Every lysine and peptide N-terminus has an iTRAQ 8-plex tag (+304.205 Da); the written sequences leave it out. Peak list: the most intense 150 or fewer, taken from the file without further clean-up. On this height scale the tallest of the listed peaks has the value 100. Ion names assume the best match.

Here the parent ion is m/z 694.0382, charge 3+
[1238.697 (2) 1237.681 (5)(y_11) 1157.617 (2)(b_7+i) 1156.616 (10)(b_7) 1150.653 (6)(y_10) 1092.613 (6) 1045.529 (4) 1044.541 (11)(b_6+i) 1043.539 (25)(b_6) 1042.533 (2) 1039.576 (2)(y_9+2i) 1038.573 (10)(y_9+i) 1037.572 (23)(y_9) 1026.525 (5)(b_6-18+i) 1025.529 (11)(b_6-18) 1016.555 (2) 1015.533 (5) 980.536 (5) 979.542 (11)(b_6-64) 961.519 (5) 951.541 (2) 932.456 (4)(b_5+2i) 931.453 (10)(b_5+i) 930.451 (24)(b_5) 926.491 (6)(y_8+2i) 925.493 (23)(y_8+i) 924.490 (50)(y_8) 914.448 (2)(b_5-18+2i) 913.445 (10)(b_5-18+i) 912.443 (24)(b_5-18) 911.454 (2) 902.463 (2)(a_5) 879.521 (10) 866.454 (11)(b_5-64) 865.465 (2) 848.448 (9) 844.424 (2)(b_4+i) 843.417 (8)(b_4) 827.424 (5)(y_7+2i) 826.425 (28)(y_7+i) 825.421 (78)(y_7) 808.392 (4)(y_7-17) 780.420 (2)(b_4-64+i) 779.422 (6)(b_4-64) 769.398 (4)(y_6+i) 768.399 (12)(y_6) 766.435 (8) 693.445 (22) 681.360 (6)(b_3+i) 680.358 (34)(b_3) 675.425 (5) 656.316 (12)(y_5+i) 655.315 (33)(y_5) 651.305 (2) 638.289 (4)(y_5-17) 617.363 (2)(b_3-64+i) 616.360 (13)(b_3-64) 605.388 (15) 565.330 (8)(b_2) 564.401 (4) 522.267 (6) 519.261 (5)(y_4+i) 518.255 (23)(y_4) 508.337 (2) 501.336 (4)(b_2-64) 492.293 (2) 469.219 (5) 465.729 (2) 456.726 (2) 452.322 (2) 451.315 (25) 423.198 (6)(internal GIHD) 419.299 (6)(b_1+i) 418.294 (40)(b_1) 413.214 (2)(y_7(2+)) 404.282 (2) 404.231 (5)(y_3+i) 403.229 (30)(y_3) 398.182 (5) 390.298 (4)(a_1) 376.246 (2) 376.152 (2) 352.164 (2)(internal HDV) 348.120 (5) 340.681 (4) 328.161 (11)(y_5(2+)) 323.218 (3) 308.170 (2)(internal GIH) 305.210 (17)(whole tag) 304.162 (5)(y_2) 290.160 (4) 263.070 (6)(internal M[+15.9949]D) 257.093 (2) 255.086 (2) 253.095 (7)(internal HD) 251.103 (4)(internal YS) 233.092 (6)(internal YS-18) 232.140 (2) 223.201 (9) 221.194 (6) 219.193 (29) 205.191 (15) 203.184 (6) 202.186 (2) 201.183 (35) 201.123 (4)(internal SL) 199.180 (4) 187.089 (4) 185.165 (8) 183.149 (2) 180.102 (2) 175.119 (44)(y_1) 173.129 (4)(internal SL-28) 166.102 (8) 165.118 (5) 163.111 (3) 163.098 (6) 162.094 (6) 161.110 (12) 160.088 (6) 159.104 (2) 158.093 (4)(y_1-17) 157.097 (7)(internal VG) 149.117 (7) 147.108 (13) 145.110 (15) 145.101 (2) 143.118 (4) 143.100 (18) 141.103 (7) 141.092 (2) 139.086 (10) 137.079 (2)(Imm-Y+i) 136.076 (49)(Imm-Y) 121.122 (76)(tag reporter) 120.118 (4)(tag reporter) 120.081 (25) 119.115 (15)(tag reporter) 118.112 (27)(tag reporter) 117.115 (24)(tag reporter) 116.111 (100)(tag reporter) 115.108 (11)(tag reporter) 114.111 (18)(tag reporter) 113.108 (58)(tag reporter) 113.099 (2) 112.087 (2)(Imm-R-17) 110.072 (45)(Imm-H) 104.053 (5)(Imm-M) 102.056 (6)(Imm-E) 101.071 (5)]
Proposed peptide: LM[+15.9949]DYSLLVGIHDVER (70%); IM[+15.9949]DYSLLVGIHDVER (30%)

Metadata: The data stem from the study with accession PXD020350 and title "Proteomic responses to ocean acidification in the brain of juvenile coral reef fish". The sample material stems from Acanthochromis polyacanthus. Protein digestion was performed with trypsin. Instrument used: Q Exactive HF.